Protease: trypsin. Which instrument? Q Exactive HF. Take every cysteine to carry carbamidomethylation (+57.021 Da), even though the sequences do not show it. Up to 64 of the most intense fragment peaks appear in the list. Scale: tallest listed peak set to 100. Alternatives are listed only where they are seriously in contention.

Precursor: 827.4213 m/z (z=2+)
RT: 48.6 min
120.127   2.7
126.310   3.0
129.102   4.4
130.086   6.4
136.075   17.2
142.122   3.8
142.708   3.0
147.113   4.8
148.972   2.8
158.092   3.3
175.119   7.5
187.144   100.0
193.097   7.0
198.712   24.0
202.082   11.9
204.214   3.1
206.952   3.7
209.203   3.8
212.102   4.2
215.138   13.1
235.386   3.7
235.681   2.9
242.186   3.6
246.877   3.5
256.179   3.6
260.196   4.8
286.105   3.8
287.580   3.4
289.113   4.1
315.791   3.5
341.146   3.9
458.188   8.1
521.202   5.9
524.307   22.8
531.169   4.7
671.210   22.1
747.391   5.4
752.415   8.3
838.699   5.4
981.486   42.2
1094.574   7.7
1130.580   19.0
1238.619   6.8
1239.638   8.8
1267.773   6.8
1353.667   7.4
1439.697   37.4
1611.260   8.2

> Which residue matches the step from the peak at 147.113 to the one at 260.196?
Spacing 113.083 -> leucine or isoleucine (L/I), residue mass 113.084.

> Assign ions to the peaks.
a2 = 187.144; y8 = 981.486; y13 = 1439.697; y4 = 524.307; immonium Y = 136.075; b2 = 215.138; SN internal = 202.082; y6 = 752.415; NDEV internal = 458.188; y9 = 1094.574; y11 = 1238.619; y1-NH3 = 130.086; y1 = 147.113; y2 = 260.196; y1-H2O = 129.102; SNS internal = 289.113; y2-H2O = 242.186

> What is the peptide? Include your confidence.
TISNSGINDEVTYLK, 99%

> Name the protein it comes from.
Expressed conserved protein (G4LX32), residues 255 to 269.

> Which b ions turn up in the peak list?
b2.

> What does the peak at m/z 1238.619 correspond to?
m/z 1238.619 is due to y11, that is, the last 11 residues (SGINDEVTYLK), charge 1+.

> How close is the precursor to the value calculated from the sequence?
Computed m/z 827.4201, giving +1.4 ppm error.